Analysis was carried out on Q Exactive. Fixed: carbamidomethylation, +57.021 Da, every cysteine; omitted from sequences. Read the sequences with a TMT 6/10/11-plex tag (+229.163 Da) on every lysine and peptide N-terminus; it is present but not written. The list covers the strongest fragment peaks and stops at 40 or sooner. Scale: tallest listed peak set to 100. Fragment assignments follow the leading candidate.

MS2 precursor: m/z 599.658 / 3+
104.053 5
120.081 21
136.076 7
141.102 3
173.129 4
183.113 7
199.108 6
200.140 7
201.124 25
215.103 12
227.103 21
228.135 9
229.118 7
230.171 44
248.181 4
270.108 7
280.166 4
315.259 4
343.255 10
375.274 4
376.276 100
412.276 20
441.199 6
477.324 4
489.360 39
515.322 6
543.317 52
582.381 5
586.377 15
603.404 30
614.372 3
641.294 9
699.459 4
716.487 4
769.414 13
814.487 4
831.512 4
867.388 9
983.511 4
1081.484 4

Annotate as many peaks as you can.
y1 +K = 376.276, y2 +L = 489.360, y3 +N = 603.404, y4 +L = 716.487, y5 +D = 831.512, b1 +I = 343.255, b3 +S[Phospho]M = 641.294, b5 +PE = 867.388, b7 +VD = 1081.484, y3-NH3 = 586.377, y4-NH3 = 699.459, y5-NH3 = 814.487, b2-H3PO4 = 412.276, b3-H3PO4 = 543.317, b5-H3PO4 = 769.414, b7-H3PO4 = 983.511, a1 = 315.259, internal PE-CO = 199.108, internal LN-CO = 200.140, internal EV-CO = 201.124, internal VD = 215.103, internal PE = 227.103, internal LN = 228.135, internal EV = 229.118, internal PEVD = 441.199, imm(M) = 104.053, whole tag = 230.171

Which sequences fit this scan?
IS[Phospho]MPEVDLNLK (almost certain, 99%)

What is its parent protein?
Neuroblast differentiation-associated protein AHNAK (AHNAK, Q09666), residues 4129 to 4139.

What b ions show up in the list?
b1, b3, b5 and b7.

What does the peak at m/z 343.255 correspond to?
What appears at m/z 343.255 is b1, namely the first residue (I), charge 1+.